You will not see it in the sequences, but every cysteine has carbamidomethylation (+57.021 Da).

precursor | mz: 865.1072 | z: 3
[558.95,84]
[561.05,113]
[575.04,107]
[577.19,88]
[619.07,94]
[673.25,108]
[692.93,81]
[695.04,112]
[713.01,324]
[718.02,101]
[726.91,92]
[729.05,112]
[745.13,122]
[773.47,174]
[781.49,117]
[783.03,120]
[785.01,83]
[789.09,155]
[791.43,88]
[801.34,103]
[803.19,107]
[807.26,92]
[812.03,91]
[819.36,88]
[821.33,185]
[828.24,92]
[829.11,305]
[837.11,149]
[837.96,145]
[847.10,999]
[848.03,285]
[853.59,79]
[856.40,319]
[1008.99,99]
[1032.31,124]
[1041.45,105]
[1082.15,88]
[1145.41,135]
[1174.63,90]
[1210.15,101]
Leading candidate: DM[+31.9898]ALEDVLIITGELDENLFLAAR - 0.35 / something else - 0.65
Precursor neutral mass: 2592.300 Da
Matched peaks:
577.19  y5
773.47  b14^2
781.49  y14^2
829.11  y15-H2O^2
1008.99  b18^2
1032.31  b9
1145.41  b10
1174.63  b21^2
1210.15  b22^2

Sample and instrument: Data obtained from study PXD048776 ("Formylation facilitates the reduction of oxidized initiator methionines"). The specimen is from Escherichia coli. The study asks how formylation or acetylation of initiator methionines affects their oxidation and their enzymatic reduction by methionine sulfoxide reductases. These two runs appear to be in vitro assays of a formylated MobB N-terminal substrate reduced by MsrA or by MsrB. Sample conditions: method: C18 nanoLC, Orbitrap Fusion Lumos, positive mode, DDA CID. The digesting enzyme was trypsin. The peptide ions were fragmented by CID. The fragment scans are low resolution (about ±0.5 m/z).